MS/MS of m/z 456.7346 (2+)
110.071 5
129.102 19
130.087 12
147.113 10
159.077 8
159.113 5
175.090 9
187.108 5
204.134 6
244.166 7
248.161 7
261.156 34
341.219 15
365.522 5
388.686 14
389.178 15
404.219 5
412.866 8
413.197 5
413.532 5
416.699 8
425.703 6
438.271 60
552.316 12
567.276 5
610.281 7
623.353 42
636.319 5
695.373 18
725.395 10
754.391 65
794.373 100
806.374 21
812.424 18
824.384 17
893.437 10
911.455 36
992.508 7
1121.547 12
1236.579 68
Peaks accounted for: {"129.102": "y1-H2O", "130.087": "y1-NH3", "147.113": "y1", "159.077": "b2", "244.166": "y2", "341.219": "y3", "438.271": "y4", "552.316": "y5", "623.353": "y6", "754.391": "y7"}
Candidate: SAMANPPPK
Match confidence: 99%
Molecular formula: C39H65N11O12S
Theoretical neutral mass: 911.4535 Da
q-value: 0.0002
Protein match: DBF4-type zinc finger-containing protein 2 (ZDBF2, Q9HCK1)
Position in protein: 2284-2292
Taxon: Homo sapiens
Neutral mass: 911.455 Da
Order not shown by the fragments: S1-A2

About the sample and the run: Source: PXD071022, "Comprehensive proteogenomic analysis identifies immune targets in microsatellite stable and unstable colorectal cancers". The sample originates from Homo sapiens. No protease was added before measurement. Instrument for these spectra: Orbitrap Ascend.